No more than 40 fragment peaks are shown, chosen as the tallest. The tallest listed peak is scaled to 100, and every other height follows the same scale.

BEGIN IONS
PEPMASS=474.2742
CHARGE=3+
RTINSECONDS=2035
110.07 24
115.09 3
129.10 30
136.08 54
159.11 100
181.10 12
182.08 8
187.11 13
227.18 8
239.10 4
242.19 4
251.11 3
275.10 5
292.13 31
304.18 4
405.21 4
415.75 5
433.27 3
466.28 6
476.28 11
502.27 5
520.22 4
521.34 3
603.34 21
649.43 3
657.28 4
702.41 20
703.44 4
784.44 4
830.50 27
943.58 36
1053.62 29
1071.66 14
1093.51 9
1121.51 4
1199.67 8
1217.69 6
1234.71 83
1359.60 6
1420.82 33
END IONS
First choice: SVYQIKVHRKY
Estimated probability: 0.99
Elemental formula: C66H105N19O16; Calculated mass: 1419.7987 Da; Mass error: +1.5 ppm; Intensity explained: 67%; Organism: Homo sapiens; Measured neutral mass: 1419.801 Da; Order not shown by the fragments: S1-V2, Y3-Q4, R9-K10
What each peak is: 110.07 [imm(H)], 136.08 [imm(Y)], 159.11 [a2], 182.08 [y1], 187.11 [b2], 242.19 [internal IK], 292.13 [internal YQ], 405.21 [internal YQI], 415.75 [y6(2+)], 466.28 [y3], 603.34 [y4], 702.41 [y5], 830.50 [y6], 943.58 [y7], 1217.69 [y9-17], 1234.71 [y9]

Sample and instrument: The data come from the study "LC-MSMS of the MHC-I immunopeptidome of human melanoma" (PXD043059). The biological source of the sample is Homo sapiens. Conditions of this sample: extract: MHC class I immunoprecipitated peptides. Protease: none. The instrument used was orbitrap.